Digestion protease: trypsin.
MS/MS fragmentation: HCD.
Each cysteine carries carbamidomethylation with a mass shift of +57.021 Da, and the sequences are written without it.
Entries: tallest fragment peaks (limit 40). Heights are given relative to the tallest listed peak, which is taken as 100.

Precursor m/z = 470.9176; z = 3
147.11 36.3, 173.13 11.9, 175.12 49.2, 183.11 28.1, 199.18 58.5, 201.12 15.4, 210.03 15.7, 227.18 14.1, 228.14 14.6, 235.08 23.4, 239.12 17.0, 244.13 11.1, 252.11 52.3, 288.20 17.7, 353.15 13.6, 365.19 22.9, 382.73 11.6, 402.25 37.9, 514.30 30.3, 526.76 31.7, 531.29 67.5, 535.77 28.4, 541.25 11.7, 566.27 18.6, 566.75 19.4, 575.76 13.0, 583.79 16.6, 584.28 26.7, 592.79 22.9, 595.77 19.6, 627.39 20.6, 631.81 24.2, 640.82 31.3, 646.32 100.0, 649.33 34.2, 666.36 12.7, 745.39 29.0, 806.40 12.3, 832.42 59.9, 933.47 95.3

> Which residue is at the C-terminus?
That is arginine (R).

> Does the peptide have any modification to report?
None to report.

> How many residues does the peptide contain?
It has 12 residues.

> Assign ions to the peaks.
175.12 y1; 199.18 a2; 227.18 b2; 228.14 internal LN; 239.12 internal HT; 252.11 internal NH; 288.20 y2; 365.19 internal LNH; 402.25 y3; 526.76 y9-H2O++; 531.29 y4; 535.77 y9++; 583.79 y10-H2O++; 584.28 y10-NH3++; 592.79 y10++; 640.82 y11-NH3++; 646.32 y5; 649.33 y11++; 666.36 b6; 745.39 y6; 832.42 y7; 933.47 y8

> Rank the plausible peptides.
1) ILNHTSVDENIR 0.99